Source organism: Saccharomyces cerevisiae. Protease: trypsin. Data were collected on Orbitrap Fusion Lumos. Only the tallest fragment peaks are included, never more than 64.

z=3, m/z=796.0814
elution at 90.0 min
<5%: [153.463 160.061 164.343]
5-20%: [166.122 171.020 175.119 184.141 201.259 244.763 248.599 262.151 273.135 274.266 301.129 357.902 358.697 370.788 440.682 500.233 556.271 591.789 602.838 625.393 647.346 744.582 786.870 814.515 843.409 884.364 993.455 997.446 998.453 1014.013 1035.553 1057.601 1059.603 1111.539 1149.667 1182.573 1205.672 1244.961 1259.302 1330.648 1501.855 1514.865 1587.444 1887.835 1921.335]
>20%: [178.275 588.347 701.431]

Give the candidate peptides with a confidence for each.
NWTVTHAGMIAFNELLNLVSR (prob. 99%)

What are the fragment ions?
y1 175.119
y2 262.151
y5 588.347
y6 701.431
y7 814.515
y9 1057.601
y10++ 602.838
b2 301.129
b9 998.453
b10 1111.539
b10++ 556.271
b11 1182.573
b11++ 591.789
b14++ 786.870
b15++ 843.409
a2 273.135

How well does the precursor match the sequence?
The calculated m/z equals 796.0827; accordingly, the error equals -1.7 ppm.

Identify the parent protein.
Topoisomerase 1-associated factor 1 (TOF1, P53840), residues 525 to 545.